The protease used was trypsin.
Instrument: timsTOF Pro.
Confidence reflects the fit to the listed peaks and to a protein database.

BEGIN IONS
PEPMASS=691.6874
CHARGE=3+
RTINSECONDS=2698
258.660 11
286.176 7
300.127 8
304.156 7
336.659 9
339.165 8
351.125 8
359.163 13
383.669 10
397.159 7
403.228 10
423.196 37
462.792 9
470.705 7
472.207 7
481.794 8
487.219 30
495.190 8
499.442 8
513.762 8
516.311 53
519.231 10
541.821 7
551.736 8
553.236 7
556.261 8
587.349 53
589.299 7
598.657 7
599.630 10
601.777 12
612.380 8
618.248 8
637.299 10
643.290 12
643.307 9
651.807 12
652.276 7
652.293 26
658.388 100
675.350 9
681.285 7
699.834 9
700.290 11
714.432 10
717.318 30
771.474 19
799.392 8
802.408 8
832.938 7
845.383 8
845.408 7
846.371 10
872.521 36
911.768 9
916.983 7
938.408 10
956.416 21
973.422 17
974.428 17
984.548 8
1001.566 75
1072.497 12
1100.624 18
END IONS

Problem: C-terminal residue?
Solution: The residue is arginine (R).

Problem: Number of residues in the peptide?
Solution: 19 residues long.

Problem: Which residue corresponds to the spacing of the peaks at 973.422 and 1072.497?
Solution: The spacing of 99.075 matches valine (V), whose residue mass is 99.068.

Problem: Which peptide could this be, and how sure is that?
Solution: NQGSTTQQQVETLAAIVER
Confidence: 99%

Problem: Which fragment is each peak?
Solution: 258.660 [y4^2] | 286.176 [int(TLA)] | 300.127 [b3] | 304.156 [y2] | 403.228 [y3] | 516.311 [y4] | 541.821 [y10-H2O^2] | 587.349 [y5] | 658.388 [y6] | 700.290 [b7-NH3] | 717.318 [b7] | 771.474 [y7] | 845.383 [b8] | 872.521 [y8] | 956.416 [b9-NH3] | 973.422 [b9] | 974.428 [b9 isotope] | 984.548 [y9-NH3] | 1001.566 [y9] | 1072.497 [b10] | 1100.624 [y10]

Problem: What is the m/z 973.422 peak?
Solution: It is b9 at m/z 973.422: the first 9 residues (NQGSTTQQQ), charge 1+.

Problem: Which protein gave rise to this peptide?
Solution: Hydroxymethylglutaryl-CoA lyase (CCNA_00500, A0A0H3C5J6), residues 110 to 128.